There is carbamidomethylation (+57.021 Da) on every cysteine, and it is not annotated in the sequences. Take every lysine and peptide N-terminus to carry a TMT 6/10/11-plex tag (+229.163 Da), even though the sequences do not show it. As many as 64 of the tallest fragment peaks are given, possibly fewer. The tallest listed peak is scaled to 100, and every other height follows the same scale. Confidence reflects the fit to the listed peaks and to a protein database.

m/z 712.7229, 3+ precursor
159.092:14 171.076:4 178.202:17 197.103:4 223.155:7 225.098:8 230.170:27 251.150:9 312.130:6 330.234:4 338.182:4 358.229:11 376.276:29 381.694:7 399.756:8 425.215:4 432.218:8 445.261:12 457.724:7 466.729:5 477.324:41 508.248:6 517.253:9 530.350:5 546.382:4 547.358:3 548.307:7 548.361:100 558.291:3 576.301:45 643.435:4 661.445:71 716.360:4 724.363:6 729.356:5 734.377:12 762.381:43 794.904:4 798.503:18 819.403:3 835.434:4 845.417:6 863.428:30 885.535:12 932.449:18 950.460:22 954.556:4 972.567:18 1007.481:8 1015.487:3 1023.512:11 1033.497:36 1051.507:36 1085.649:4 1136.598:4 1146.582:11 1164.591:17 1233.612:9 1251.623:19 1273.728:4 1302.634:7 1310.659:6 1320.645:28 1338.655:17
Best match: QSMWTSTISSHLATK [99%]
Modifications: only the fixed ones
Calculated mass: 2135.1451 Da
Precursor error: +0.8 ppm
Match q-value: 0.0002
Protein: Dihydropteridine reductase (Qdpr, Q8BVI4)
Residues: 107-121
Species: Mus musculus
Precursor neutral mass: 2135.147 Da
Order taken from the database: none
Peaks accounted for:
159.092 → W immonium
197.103 → int SH-CO
223.155 → int HL-CO
225.098 → int SH
230.170 → whole tag
251.150 → int HL
312.130 → int SSH
330.234 → a1
338.182 → int SHL
358.229 → b1
376.276 → y1
399.756 → y5++
425.215 → int ISSH
445.261 → b2
477.324 → y2
530.350 → y3-H2O
548.307 → a3
548.361 → y3
558.291 → b3-H2O
576.301 → b3
643.435 → y4-H2O
661.445 → y4
729.356 → b11-H2O++
762.381 → b4
794.904 → b12++
798.503 → y5
835.434 → a5
845.417 → b5-H2O
863.428 → b5
885.535 → y6
932.449 → b6-H2O
950.460 → b6
954.556 → y7-H2O
972.567 → y7
1023.512 → a7
1033.497 → b7-H2O
1051.507 → b7
1085.649 → y8
1136.598 → a8
1146.582 → b8-H2O
1164.591 → b8
1233.612 → b9-H2O
1251.623 → b9
1273.728 → y10
1310.659 → a10
1320.645 → b10-H2O
1338.655 → b10

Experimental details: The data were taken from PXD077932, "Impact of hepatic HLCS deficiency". The sample was prepared from Mus musculus. Sample conditions: run type: fraction series; material: liver; genotype: Hlcs floxed; time: 24 h fasted; tmt mix: eGFP-injected control and iCre-injected Hlcs liver knockout; fraction: 12. The peptides come from proteins digested with trypsin. Run on Orbitrap Fusion Lumos, fragmented with HCD.